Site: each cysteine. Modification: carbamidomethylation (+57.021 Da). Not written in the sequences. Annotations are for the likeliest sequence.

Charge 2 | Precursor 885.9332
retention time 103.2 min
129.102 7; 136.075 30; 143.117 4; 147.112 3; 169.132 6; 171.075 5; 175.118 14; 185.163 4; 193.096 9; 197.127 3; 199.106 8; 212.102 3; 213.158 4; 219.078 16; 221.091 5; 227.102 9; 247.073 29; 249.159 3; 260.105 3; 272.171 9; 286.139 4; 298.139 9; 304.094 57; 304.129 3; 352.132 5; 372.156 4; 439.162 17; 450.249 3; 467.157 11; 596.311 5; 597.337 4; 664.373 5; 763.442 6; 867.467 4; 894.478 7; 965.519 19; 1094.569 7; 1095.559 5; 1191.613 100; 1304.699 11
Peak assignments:
y1 +R: 175.118
y5: 664.373
y6 +V: 763.442
y7 +M: 894.478
y8 +A: 965.519
y9 +E: 1094.569
y10 +P: 1191.613
y10^2: 596.311
y11 +L: 1304.699
b2 +DM: 247.073
b3 +G: 304.094
b4 +Y: 467.157
a2: 219.078
a4: 439.162
int LV-CO: 185.163
int GY-CO: 193.096
int PE-CO: 199.106
int LV: 213.158
int GY: 221.091
int PE: 227.102
int PEA: 298.139
int MGY: 352.132
imm. Y: 136.075
Likeliest peptide: DMGYLPEAMVNYLVR, good
Modifications: none | Formula: C79H123N19O23S2 | Explained intensity: 84% | Bond coverage: 10 of 14 | From protein: Glutamate--tRNA ligase (gltX, A0A0K2GIC9) | Species: Nitrospira moscoviensis | Order not shown by the fragments: D1-M2, N11-V14

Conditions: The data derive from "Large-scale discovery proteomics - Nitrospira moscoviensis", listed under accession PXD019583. The biological source of the sample is Nitrospira moscoviensis. Recorded for this sample: run type: fraction series; strain: M-1; genome: NZ_CP011801.1; material: cells; medium: NOB mineral salts medium with nitrite; setting: membrane bioreactor, steady state; extract: soluble protein fraction, high pH reversed-phase fractionated; fraction: high pH fraction 6. Digested with trypsin. The instrument used was Q Exactive.